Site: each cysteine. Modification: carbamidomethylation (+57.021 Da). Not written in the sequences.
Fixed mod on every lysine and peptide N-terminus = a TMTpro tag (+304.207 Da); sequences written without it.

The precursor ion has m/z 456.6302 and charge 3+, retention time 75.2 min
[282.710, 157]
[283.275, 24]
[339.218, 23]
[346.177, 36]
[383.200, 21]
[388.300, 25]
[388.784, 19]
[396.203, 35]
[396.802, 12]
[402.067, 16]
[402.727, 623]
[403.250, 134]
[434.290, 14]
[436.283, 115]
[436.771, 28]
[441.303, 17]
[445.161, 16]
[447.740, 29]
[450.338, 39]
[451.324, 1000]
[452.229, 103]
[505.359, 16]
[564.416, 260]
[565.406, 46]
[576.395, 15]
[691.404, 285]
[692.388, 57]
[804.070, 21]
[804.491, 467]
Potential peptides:
  TVADLIK (very low, 35%)
  VTGELLK (very low, 25%)
  none of these (low, 40%)
The evidence is split between these peptides.
Observed mass: 1366.869 Da
Explained peaks (best match):
y1 451.324
y2 564.416
y2^2 282.710
b4 691.404
b5 804.491

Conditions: The sample was prepared from Streptomyces formicae. Conditions of this sample: material: whole-cell biomass; medium: SFM agar; time: 5 days growth. The digest was prepared with trypsin. MS2 spectra: CID, acquired on Orbitrap Eclipse.